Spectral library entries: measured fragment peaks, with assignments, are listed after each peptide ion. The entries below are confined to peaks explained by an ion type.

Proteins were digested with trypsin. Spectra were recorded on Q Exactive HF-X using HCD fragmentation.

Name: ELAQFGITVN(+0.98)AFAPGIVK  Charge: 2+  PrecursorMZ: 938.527
101.07	10	immonium Q
120.08	5	immonium F
129.10	4	y1-H2O
130.09	3	y1-NH3
147.11	6	y1
155.08	3	int PG
185.13	3	int LA
200.11	33	int AQ
215.14	23	a2
225.13	5	b2-H2O
243.14	25	b2
246.18	13	y2
248.14	4	int QF-CO
268.17	16	int PGI
276.14	6	int QF
296.16	18	b3-H2O
313.19	20	int LAQ
314.17	12	b3
318.19	3	int FGI
333.16	4	int QFG
347.17	5	int AQF
367.24	9	int PGIV
404.20	4	int AQFG
405.18	4	int N(+0.98)AFA
424.22	17	b4-H2O
442.23	13	b4
446.24	3	int QFGI
513.35	100	y5
561.31	5	a5
571.29	13	b5-H2O
584.38	26	y6
589.31	9	b5
628.31	11	b6-H2O
646.33	8	b6
731.46	11	y7
742.39	3	b7-NH3
759.41	6	b7
772.94	4	y15-H2O²⁺
773.44	6	y15-H2O²⁺ 13C
802.49	14	y8
842.45	3	b8-H2O
917.52	31	y9
1016.59	19	y10
1117.64	57	y11
1230.73	10	y12
1287.75	44	y13
1434.82	24	y14
1545.86	2	y15-NH3
Reliability: 99%

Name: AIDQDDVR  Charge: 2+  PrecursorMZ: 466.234
101.07	5	immonium Q
157.14	100	a2
158.09	5	y1-NH3
175.12	12	y1
185.13	22	b2
274.19	40	y2
300.16	4	b3
389.21	8	y3
504.25	8	y4
615.28	4	y5-NH3
632.31	20	y5
729.32	4	y6-H2O
730.30	5	y6-NH3
747.34	81	y6
Reliability: 99%

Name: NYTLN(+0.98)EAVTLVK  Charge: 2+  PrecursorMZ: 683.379
102.06	4	immonium E
129.10	10	y1-H2O
130.09	6	y1-NH3
136.08	39	immonium Y
147.11	15	y1
173.13	3	int VT-CO
187.15	10	int TL-CO
197.13	5	int TL-H2O
201.13	3	int VT
215.14	6	int TL
237.13	3	int YT-CO
246.18	9	y2
250.12	100	a2
261.09	10	b2-NH3
265.12	3	int YT
278.12	42	b2
300.16	2	int EAV
359.27	6	y3
361.15	22	b3-H2O
362.14	5	b3-NH3
379.17	13	b3
415.19	2	int N(+0.98)EAV
460.32	17	y4
474.24	3	b4-H2O
559.39	6	y5
626.35	3	y11²⁺
630.43	10	y6
674.37	3	p-H2O²⁺
674.86	2	p-NH3²⁺
759.47	11	y7
856.49	2	y8-H2O
874.50	26	y8
987.59	24	y9
1070.62	3	y10-H2O
1088.64	37	y10
Reliability: 99%